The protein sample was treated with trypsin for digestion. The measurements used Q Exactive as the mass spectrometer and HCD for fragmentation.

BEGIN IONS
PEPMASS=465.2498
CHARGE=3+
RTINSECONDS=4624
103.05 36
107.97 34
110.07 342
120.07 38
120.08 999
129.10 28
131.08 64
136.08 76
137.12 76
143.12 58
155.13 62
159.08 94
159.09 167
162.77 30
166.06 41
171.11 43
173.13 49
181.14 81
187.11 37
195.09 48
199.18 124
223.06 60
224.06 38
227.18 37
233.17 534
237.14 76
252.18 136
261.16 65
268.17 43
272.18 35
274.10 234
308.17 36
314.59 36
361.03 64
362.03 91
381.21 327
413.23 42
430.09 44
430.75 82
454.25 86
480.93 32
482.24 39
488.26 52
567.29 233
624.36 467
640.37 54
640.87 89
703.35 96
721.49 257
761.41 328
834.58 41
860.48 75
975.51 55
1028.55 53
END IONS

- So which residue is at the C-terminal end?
  That is arginine (R).

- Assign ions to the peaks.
  181.14	y1 +R(+6)
268.17	y2 +S
454.25	y3 +W
624.36	y5 +GI
761.41	y6 +H
381.21	y6²⁺
860.48	y7 +V
430.75	y7²⁺
975.51	y8 +D
488.26	y8²⁺
567.29	y10²⁺ +SA
261.16	b2 +FI
233.17	a2
131.08	int SA-CO
143.12	int GI-CO
159.08	int SA
171.11	int GI
195.09	int HG
237.14	int VH
274.10	int SAD
308.17	int HGI
110.07	H immonium
120.08	F immonium
159.09	W immonium

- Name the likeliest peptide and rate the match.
    FISADVHGIWSR(+6) | 99%

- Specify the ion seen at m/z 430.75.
  The peak at m/z 430.75 is y7²⁺: the last 7 residues (VHGIWSR), charge 2+.

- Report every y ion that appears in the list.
  y1, y2, y3, y5, y6, y7, y8 and y10.

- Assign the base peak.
  m/z 120.08 is F immonium: the immonium ion of phenylalanine.

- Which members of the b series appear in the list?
  b2.